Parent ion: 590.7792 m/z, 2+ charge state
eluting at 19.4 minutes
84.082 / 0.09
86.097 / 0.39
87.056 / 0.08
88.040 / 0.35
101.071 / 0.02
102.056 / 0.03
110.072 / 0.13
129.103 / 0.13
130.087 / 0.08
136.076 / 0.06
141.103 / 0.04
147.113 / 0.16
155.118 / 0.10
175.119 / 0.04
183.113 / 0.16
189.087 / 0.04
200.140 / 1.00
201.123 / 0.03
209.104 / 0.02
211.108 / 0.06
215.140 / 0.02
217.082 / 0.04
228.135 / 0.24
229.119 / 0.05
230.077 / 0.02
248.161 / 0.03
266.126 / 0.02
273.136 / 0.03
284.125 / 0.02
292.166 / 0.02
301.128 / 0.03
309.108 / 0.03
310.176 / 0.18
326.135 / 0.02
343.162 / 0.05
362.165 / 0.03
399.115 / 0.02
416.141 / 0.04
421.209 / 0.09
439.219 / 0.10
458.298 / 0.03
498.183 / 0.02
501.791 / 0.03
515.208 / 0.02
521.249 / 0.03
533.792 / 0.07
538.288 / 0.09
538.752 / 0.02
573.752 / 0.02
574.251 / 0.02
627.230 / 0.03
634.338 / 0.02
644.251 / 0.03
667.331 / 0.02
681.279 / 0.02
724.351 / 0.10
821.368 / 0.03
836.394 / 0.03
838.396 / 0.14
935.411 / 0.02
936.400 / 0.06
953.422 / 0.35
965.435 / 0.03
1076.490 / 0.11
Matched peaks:
y1 +K: 147.113
y2 +Y: 310.176
y3 +E: 439.219
y4 +V: 538.288
y5 +E: 667.331
y6 +G: 724.351
y7 +N: 838.396
y8 +D: 953.422
b2 +NL: 228.135
b3 +D: 343.162
y1-H2O: 129.103
y1-NH3: 130.087
y2-H2O: 292.166
y3-H2O: 421.209
y7-NH3: 821.368
y8-H2O: 935.411
y8-NH3: 936.400
b2-NH3: 211.108
b3-NH3: 326.135
a1: 87.056
a2: 200.140
internal-LD-CO: 201.123
internal-LD: 229.119
internal-DN: 230.077
internal-DNGE: 416.141
immonium K-NH3: 84.082
immonium L/I: 86.097
immonium D: 88.040
immonium E: 102.056
immonium Y: 136.076
Rank 1: NLDNGEVEYK
Reliability: high
Also possible: none in contention
Molecular formula: C50H77N13O20; Theoretical neutral mass: 1179.5408 Da; Explained intensity: 75%; Bond coverage: 8 of 9; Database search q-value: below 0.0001; Protein: Proline--tRNA ligase (proS, Q7N8M7); Residues: 538-547; Species: Photorhabdus laumondii; Neutral mass: 1179.544 Da
Probable co-eluting peptide: SEESDLGGTMR/2 at m/z 591.26, with y1 175.119, b2 217.082, y5 521.249, y6 634.338, y8 836.394, y9 965.435

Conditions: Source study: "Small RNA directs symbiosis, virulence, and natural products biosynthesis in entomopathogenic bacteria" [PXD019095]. Taxonomy: Photorhabdus laumondii. Cell pellets lysed in deoxycholate buffer, reduced with TCEP, alkylated with chloroacetamide, trypsin digested, desalted on C18 spin columns; nanoLC C18 30 min gradient on Q Exactive Plus, label-free quantification. Proteins were digested with trypsin.